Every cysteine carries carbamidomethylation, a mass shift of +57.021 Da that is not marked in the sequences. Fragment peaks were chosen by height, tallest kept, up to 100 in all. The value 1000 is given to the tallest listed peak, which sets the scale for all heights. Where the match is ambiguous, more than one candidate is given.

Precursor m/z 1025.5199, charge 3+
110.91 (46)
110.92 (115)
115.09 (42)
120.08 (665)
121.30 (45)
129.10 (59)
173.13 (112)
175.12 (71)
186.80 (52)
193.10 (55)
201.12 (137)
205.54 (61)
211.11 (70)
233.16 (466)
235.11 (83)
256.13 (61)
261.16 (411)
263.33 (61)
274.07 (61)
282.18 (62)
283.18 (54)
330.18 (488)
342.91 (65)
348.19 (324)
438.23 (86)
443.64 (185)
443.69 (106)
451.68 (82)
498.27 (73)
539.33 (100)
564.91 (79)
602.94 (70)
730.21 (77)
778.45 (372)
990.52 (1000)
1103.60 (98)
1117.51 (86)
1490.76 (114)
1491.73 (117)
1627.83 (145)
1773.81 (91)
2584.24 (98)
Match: LFSLSSVEQLDQVHGSNEIPDVYIVER via the M+1 peak
Est. probability: 0.85
Modifications: none | Elemental formula: C136H213N35O46 | Theoretical neutral mass: 3072.5404 Da | Explained intensity: 69% | Protein: WD repeat domain phosphoinositide-interacting protein 1 (WIPI1, Q5MNZ9) | Observed mass: 3073.538 Da (M+1 peak) | Stretches of unproven order: L1-F2, L4-V13, G15-E18, P20-D21, V22-E26
Assigned peaks: y1 at 175.12 | y6 at 778.45 | y8 at 990.52 | y9 at 1103.60 | y13 at 1490.76 | y14 at 1627.83 | b2 at 261.16 | b3 at 348.19 | y7-18^2 at 438.23 | b3-18 at 330.18 | a2 at 233.16 | internal SL-28 at 173.13 | internal SL at 201.12 | internal FS at 235.11 | F immonium at 120.08

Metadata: organism=Homo sapiens. The sample was digested using trypsin. Spectra were acquired by HCD fragmentation.